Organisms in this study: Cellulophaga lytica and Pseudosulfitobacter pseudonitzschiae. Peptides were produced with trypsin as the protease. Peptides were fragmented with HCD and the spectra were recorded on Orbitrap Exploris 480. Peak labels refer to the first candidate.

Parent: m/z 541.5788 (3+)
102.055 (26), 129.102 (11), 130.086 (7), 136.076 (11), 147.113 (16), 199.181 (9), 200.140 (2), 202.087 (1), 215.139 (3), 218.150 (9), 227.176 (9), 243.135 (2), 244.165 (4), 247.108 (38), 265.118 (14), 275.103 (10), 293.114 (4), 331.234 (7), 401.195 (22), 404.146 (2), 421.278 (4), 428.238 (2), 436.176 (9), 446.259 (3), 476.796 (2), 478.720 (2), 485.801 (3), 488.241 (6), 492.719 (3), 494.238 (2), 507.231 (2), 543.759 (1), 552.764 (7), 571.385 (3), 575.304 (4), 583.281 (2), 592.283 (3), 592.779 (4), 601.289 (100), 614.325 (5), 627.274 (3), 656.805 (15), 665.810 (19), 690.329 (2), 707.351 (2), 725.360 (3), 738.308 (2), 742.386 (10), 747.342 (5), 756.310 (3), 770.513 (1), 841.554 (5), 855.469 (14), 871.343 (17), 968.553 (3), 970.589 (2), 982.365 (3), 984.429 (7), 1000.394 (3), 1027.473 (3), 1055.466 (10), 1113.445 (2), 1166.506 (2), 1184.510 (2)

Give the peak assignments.
a1 (102.06), y1-18 (129.10), y1-17 (130.09), imm(Y) (136.08), y1 (147.11), y2-18 (200.14), y2 (218.15), a2 (265.12), b2-18 (275.10), b2 (293.11), y3 (331.23), y10^3+ (401.20), b3-18 (404.15), y4 (446.26), y8^2+ (488.24), y9-18^2+ (543.76), y9^2+ (552.76), y5 (575.30), y10-18^2+ (592.28), y10-17^2+ (592.78), y10^2+ (601.29), int PERED (627.27), y11-18^2+ (656.81), y11^2+ (665.81), y6 (690.33), y12^2+ (747.34)

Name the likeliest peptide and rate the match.
EYEPEREDEDLAK, probability 99%
Probably co-isolated: ILIQQNQPK/2 at m/z 541.32, with b2 (227.18), y2 (244.17), y5 (614.33), y6 (742.39), y7 (855.47), y8 (968.55)